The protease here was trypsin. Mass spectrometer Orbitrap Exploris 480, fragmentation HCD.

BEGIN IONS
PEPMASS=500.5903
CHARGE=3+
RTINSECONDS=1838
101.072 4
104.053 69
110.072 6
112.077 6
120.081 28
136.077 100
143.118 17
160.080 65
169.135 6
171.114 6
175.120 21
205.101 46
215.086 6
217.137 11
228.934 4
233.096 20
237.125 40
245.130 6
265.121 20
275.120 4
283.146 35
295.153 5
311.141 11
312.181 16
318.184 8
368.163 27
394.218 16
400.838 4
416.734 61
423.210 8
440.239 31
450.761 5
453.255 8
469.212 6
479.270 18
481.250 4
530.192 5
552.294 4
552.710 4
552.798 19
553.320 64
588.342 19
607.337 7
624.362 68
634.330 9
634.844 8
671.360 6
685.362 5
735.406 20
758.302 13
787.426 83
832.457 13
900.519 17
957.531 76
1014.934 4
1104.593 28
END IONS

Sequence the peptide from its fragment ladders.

Given a precursor m/z of 500.5903 and a charge of 3+, the neutral mass equals 1498.749 Da.

y series, reading in from the C-terminus, initial value water plus a proton (19.018):
y1 175.120: +156.102 = R
y2 312.181: +137.061 = H
y3 440.239: +128.058 = Q
y4 553.320: +113.081 = L/I
y5 624.362: +71.042 = A
y6 787.426: +163.064 = Y
y7 900.519: +113.093 = L/I
y8 957.531: +57.012 = G
y9 1104.593: +147.062 = F
MH+ minus the last y ion: 395.16 = an unresolved gap

So far the sequence reads <gap 395.16>FGLYALQHR, with masses in place of the unread parts. L = Leu or Ile.

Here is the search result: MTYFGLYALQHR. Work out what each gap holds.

The gap of 395.16 is MTY, calculated 395.151.
The whole peptide comes to 1498.739 Da, against 1498.749 measured.

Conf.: 0.99
Peak identities: immonium Q (101.072) | immonium M (104.053) | immonium H (110.072) | immonium F (120.081) | immonium Y (136.077) | internal GL-28 (143.118) | internal GL (171.114) | y1 (175.120) | a2 (205.101) | b2-18 (215.086) | b2 (233.096) | internal TY-28 (237.125) | internal TY (265.121) | internal YF-28 (283.146) | y2-17 (295.153) | internal YF (311.141) | y2 (312.181) | internal FGL (318.184) | a3 (368.163) | y6^2 (394.218) | y3-17 (423.210) | y3 (440.239) | y7^2 (450.761) | internal TYFG (469.212) | y8^2 (479.270) | internal YFGL (481.250) | y9^2 (552.798) | y4 (553.320) | y5-17 (607.337) | y5 (624.362) | y10^2 (634.330) | y6 (787.426) | y7 (900.519) | y8 (957.531) | y9 (1104.593)